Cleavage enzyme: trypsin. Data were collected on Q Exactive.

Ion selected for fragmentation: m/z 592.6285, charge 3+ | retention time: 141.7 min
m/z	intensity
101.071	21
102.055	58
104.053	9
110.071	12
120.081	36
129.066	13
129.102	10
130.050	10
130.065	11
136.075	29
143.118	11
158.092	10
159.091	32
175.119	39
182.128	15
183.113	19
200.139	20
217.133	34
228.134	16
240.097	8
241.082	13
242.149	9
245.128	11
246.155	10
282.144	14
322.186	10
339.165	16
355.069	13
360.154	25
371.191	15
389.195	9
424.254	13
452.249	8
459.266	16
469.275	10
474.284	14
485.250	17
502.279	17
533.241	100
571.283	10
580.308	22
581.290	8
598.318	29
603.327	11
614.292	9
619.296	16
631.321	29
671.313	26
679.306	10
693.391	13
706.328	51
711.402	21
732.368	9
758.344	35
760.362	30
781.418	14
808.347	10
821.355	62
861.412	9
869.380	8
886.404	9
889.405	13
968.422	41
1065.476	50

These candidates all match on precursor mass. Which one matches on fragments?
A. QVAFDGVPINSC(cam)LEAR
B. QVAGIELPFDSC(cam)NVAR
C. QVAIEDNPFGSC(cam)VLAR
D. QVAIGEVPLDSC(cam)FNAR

Which one? B, QVAGIELPFDSC(cam)NVAR. b and y ions matched in the spectrum: 3 for A, 13 for B, 3 for C and 5 for D.

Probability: 99%
Fragment assignments: 101.071 [a_1], 102.055 [imm. E], 120.081 [imm. F], 129.066 [internal AG], 158.092 [y_1-NH3], 175.119 [y_1], 200.139 [a_2], 217.133 [internal PF-CO], 228.134 [b_2], 242.149 [internal AGI], 245.128 [internal PF], 246.155 [y_2], 282.144 [b_3-NH3], 339.165 [b_4-NH3], 360.154 [internal PFD], 371.191 [internal AGIE], 452.249 [b_5-NH3], 459.266 [y_4], 469.275 [b_5], 533.241 [y_9^2+], 580.308 [b_6-H2O], 581.290 [b_6-NH3], 598.318 [b_6], 619.296 [y_5], 693.391 [b_7-H2O], 706.328 [y_6], 711.402 [b_7], 821.355 [y_7], 968.422 [y_8], 1065.476 [y_9]